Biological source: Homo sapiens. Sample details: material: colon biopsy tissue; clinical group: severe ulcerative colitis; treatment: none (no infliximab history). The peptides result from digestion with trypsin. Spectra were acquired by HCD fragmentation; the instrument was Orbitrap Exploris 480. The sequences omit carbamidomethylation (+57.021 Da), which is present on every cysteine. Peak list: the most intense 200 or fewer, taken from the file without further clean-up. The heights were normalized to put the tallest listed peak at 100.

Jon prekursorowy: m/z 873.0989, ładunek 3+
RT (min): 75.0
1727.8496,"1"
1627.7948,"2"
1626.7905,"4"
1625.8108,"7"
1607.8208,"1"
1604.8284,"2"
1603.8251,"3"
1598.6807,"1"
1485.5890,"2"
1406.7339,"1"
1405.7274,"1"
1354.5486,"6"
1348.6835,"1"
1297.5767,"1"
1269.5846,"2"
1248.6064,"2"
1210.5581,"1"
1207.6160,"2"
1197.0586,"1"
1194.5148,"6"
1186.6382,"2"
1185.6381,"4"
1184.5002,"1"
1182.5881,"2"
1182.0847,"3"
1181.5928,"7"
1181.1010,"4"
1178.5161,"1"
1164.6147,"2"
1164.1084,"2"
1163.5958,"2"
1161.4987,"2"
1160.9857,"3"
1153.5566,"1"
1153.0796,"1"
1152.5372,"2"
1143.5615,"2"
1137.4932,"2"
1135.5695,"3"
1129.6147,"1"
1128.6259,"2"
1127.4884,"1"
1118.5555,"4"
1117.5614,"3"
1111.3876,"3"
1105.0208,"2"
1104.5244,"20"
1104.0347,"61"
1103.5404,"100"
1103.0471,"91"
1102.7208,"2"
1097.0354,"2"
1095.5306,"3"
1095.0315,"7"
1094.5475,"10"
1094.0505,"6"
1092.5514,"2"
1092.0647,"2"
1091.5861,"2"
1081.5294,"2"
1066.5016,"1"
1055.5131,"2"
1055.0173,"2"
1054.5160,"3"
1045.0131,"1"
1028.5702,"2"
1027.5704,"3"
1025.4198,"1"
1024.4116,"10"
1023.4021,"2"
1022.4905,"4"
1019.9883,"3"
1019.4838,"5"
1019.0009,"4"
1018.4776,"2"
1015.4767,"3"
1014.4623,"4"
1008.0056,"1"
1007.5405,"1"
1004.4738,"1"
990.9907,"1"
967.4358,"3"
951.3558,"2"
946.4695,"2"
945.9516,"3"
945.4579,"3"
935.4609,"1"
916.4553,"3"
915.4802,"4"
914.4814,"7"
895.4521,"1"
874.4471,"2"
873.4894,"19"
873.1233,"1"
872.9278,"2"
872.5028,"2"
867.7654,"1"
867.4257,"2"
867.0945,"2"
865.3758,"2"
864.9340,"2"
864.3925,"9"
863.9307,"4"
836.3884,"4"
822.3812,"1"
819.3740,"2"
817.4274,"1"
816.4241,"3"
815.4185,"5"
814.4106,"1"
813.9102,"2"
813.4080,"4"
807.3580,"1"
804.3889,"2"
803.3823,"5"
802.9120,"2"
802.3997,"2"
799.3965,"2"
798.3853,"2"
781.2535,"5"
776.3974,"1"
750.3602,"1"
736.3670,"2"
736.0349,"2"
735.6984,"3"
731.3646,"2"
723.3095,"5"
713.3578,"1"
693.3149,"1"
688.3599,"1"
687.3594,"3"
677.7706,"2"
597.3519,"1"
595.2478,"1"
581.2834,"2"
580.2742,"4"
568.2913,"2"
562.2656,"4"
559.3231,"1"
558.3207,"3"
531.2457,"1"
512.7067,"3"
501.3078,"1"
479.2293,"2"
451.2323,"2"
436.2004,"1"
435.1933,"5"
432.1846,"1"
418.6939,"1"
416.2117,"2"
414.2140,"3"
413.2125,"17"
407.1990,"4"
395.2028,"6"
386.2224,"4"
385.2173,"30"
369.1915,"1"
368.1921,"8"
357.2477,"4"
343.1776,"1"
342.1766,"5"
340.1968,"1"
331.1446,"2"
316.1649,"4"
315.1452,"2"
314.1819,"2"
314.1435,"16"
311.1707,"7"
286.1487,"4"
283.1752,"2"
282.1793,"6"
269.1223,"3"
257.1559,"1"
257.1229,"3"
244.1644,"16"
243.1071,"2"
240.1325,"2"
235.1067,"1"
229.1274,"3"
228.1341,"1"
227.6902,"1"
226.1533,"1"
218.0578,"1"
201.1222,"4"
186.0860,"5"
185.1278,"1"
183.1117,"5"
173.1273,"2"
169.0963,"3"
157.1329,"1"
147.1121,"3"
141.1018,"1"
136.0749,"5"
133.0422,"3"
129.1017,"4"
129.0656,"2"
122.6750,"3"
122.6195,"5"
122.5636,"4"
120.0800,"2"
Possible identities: unidentified
Measured neutral mass: 2616.275 Da